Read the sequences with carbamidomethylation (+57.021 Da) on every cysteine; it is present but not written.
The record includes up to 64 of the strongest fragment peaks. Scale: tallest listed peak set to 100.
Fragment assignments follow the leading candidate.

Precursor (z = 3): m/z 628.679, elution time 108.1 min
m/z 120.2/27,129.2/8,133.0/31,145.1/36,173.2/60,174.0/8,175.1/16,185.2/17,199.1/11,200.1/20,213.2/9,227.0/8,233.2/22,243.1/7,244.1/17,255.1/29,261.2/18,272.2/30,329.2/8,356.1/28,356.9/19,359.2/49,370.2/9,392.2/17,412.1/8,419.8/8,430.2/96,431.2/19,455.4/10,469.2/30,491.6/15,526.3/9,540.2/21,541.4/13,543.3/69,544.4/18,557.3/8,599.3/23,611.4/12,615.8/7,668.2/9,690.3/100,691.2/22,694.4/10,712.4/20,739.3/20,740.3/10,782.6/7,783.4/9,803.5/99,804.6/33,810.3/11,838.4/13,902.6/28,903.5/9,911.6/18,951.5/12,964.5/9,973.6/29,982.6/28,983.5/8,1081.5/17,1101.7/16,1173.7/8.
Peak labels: 175.1 = y1 +R | 272.2 = y2 +P | 359.2 = y3 +S | 430.2 = y4 +A | 543.3 = y5 +L | 690.3 = y6 +F | 803.5 = y7 +L | 902.6 = y8 +V | 973.6 = y9 +A | 1101.7 = y10 +Q | 173.2 = b2 +TA | 244.1 = b3 +A | 599.3 = b6 +PEE | 712.4 = b7 +I | 783.4 = b8 +A | 982.6 = b10 +QA | 491.6 = b10++ | 1081.5 = b11 +V | 526.3 = y5-NH3 | 694.4 = b7-H2O | 964.5 = b10-H2O | 145.1 = a2 | 120.2 = imm(F) | 431.2 = y4 13C | 544.4 = y5 13C | 691.2 = y6 13C | 804.6 = y7 13C | 903.5 = y8 13C | 983.5 = b10 13C
Potential peptides:
#1 TAAPEEIAQAVLFLASPR, probability 99%
Monoisotopic mass: 1883.0153 Da; Cleavages seen: 14 of 17; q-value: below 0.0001; Organism: Mycolicibacterium smegmatis; Stretches of unproven order: T1-A2, P4-E6

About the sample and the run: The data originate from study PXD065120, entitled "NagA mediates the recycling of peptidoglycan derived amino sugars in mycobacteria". Organism(s): Mycolicibacterium smegmatis. The sample: material: whole cells; medium: Middlebrook 7H9; time: mid-exponential phase (OD600 0.8); genotype: wild type. The digesting enzyme was trypsin. Instrument of acquisition: Orbitrap Fusion. Fragment masses are of low resolution, good to about 0.5 m/z.